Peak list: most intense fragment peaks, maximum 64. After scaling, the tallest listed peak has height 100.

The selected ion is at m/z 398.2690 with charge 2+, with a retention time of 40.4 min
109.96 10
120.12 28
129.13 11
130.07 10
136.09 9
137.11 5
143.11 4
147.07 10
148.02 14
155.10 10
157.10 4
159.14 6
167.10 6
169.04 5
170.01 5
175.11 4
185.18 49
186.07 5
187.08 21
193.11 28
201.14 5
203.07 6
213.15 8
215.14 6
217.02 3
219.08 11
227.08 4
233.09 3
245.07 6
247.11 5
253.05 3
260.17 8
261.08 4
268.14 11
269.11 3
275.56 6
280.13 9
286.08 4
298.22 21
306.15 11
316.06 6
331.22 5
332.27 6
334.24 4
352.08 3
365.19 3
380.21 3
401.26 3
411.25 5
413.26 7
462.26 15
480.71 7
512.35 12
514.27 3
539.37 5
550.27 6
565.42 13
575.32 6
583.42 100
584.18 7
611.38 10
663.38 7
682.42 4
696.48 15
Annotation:
298.22: y2 +LR[Label:13C(6)15N(4)]
411.25: y3 +L
512.35: y4 +T
583.42: y5 +A
696.48: y6 +I
213.15: b2 +VI
611.38: b6
167.10: y1-H2O
280.13: y2-H2O
565.42: y5-H2O
185.18: y1 or a2
Candidates, best first: {"VIATLLR[Label:13C(6)15N(4)]": 0.98}
Modifications: a heavy SILAC label on R7; Theoretical neutral mass: 794.5253 Da; Mass error: -2.4 ppm; Bond coverage: 6 of 6

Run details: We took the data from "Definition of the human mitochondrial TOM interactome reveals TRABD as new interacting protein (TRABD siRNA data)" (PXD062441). The biological material was derived from Homo sapiens. Experimental condition: strain: HEK293 Flp-In T-REx; material: whole cell lysate; medium: SILAC DMEM high glucose with 10% dialyzed FBS; time: 72 h after siRNA transfection; silac mix: TRABD siRNA versus non-targeting siRNA. Cleavage enzyme: trypsin. Instrument: Orbitrap Ascend, HCD. Fragment m/z values are accurate only to about 0.5.